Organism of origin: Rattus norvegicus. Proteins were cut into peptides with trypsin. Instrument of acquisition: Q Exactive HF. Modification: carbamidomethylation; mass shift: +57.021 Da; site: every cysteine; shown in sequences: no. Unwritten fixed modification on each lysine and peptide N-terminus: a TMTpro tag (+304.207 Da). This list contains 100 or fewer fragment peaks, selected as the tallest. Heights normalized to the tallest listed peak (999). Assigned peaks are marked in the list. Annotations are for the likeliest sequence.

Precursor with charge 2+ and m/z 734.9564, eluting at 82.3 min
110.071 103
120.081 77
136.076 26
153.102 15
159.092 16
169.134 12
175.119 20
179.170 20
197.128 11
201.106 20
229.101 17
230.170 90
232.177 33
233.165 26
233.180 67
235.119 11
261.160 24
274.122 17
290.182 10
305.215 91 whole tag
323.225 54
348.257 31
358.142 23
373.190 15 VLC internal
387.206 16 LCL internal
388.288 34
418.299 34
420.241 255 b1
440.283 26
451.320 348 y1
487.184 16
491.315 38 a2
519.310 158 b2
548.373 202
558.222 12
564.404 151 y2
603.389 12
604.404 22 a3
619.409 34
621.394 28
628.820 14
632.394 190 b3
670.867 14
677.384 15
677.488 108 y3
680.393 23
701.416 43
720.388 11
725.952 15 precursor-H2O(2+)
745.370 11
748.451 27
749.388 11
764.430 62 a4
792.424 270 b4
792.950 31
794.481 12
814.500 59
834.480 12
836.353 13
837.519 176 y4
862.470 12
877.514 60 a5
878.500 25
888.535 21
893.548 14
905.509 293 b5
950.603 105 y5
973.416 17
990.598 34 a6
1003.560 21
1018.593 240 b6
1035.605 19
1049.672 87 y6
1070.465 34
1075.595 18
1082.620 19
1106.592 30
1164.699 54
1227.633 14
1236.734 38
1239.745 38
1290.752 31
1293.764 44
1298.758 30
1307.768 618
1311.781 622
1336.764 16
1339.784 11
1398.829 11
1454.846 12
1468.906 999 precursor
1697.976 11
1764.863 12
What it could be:
1. DVLCLIK [very strong]
Error: +0.2 ppm
Intensity explained: 54%
Bonds covered: 6 of 6
Protein: Nucleoporin 160 (Nup160, D3ZBL6)
Location: 572-578
Observed mass: 1467.898 Da